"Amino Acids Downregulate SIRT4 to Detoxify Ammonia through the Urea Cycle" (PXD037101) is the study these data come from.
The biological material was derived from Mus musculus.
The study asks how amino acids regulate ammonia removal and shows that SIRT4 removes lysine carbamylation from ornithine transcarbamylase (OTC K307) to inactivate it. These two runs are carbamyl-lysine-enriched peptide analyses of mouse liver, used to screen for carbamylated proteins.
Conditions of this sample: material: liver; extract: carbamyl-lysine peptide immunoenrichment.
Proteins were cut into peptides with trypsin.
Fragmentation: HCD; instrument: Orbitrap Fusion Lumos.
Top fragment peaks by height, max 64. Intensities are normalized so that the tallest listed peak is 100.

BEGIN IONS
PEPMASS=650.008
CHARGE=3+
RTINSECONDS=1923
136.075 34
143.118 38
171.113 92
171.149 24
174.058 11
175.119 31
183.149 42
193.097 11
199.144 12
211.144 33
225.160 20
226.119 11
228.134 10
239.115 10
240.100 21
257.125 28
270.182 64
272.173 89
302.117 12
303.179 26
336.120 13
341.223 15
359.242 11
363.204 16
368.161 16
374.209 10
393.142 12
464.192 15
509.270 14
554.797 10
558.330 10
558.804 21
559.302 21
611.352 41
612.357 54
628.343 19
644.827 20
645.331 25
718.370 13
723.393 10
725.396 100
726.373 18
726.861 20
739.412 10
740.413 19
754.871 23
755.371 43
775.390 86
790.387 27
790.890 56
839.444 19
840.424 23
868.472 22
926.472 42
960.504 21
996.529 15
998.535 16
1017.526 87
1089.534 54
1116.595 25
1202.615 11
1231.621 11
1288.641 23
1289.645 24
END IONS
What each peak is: y_1 175.119, y_3 359.242, y_5 558.330, y_6 718.370, y_7 775.390, y_8 960.504, y_9 1017.526, y_9^2 509.270, y_10 1116.595, y_10^2 558.804, y_11 1231.621, y_12 1288.641, y_12^2 644.827, y_14^2 754.871, y_15^2 790.387, b_2 171.113, b_3 270.182, a_2 143.118, int. VAG 228.134, int. YGD 336.120, int. GYGD 393.142, Y immonium 136.075, y_10^2+i 559.302, y_12^2+i 645.331, y_12+i 1289.645
Leading candidate: VAVVAGYGDVGK[Carbamidomethyl]GC[Carbamidomethyl]AQALR, probability 90%
Chemical formula: C83H138N26O26S
Matched intensity: 42%
Backbone bonds with an ion: 14 of 18
Neutral mass: 1947.002 Da